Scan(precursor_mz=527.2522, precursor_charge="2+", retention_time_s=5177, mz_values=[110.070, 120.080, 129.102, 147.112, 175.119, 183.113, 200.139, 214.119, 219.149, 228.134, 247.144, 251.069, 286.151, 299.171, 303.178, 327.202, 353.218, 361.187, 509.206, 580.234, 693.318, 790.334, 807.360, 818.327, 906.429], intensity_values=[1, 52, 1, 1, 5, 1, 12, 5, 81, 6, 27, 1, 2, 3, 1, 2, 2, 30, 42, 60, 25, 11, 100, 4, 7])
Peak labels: imm(F) = 120.080, y1 = 175.119, int NL-CO = 200.139, int VN = 214.119, a2 = 219.149, int NL = 228.134, b2 = 247.144, y2-NH3 = 286.151, int NLA = 299.171, y2 = 303.178, int VNL = 327.202, b3 = 361.187, y5 = 580.234, y6 = 693.318, y7-NH3 = 790.334, y7 = 807.360, y8 = 906.429
What it could be:
#1 FVNLAGC(mmts)QR - 0.99
Mods: methylthio (MMTS) blocking on C7; Elemental formula: C44H72N14O12S2; Explained intensity: 89%; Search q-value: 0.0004; Species: Heligmosomoides polygyrus; Observed mass: 1052.490 Da

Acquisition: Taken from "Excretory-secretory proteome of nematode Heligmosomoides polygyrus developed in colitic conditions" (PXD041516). Sample origin: Heligmosomoides polygyrus bakeri. Conditions of this sample: material: excretory-secretory products; time: L4 stage (6 days post infection). Digestion protease: trypsin. The peptides were measured on LTQ Orbitrap Elite.